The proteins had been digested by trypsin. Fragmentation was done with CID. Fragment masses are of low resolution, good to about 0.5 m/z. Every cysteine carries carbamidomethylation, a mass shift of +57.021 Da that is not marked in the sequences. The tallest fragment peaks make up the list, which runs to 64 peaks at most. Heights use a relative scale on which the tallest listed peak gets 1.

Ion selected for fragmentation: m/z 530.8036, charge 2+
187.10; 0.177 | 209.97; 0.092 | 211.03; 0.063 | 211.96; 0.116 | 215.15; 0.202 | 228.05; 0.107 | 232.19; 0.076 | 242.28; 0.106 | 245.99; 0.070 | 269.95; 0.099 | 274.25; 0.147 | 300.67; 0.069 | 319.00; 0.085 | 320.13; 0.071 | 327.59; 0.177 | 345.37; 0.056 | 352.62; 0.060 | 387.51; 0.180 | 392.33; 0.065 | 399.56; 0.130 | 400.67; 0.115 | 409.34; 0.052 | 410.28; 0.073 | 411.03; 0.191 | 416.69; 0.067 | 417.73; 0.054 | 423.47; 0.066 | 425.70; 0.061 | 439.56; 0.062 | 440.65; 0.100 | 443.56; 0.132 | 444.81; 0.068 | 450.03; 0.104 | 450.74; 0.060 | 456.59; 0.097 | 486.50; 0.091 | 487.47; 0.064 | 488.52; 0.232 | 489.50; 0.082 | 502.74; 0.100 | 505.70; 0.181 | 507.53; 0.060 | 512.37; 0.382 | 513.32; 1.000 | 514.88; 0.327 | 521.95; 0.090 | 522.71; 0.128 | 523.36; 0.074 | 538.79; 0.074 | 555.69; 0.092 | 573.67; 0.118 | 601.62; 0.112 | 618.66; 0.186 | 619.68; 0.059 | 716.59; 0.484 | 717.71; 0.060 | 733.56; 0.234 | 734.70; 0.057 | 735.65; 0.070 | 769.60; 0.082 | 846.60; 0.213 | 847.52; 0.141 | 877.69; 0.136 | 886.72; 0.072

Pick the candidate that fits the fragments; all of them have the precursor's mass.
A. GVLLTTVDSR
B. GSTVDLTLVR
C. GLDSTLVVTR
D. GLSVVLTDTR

It is B, GSTVDLTLVR. For the b and y ions, the match counts are 3 for A, 10 for B, 2 for C and 4 for D.

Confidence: 99%
Matched peaks:
716.59  y6
488.52  y4
387.51  y3
274.25  y2
601.62  y5
502.74  y9++
521.95  parent-H2O++
769.60  b8-H2O
489.50  y4 M+1
886.72  b9
717.71  y6 M+1
345.37  b4